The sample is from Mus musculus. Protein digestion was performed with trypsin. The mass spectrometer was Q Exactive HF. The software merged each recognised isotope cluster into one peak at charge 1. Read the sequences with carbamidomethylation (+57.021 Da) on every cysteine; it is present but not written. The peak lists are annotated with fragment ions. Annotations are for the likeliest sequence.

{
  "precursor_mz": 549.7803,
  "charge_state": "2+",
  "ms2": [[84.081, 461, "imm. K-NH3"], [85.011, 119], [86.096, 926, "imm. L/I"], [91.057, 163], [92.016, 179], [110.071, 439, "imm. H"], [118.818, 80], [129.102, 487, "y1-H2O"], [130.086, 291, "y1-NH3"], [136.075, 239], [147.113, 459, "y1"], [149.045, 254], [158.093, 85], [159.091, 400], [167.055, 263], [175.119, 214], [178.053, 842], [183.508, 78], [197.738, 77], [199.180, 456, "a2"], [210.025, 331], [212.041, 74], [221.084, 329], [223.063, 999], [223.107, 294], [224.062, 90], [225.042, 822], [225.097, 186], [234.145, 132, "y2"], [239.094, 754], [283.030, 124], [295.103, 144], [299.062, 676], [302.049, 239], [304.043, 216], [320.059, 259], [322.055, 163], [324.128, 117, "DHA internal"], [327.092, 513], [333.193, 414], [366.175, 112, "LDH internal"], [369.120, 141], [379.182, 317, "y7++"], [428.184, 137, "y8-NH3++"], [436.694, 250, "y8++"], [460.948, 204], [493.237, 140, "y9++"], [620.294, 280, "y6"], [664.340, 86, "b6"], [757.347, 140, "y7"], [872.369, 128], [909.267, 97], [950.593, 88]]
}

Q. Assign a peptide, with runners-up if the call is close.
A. LLDHANNSSK (near certain)